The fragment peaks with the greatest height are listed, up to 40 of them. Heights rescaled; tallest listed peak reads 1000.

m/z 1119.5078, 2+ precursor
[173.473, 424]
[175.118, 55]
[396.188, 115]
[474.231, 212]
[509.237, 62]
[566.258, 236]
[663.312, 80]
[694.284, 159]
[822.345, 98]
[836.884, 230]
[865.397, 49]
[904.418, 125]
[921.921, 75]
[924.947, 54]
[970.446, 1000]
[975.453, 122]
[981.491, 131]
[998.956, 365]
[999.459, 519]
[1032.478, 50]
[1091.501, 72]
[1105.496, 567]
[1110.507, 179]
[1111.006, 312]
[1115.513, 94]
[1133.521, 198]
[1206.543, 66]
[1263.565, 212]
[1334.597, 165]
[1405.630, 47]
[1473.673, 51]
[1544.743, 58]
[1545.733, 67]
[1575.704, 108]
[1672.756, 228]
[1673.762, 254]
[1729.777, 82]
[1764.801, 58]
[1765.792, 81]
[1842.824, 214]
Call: unidentified
Measured neutral mass: 2237.001 Da

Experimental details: The sample was taken from Sus scrofa. Experimental condition: material: small intestinal submucosa; treatment: decellularized (commercial). The digesting enzyme was trypsin. Spectra were acquired on Orbitrap Fusion.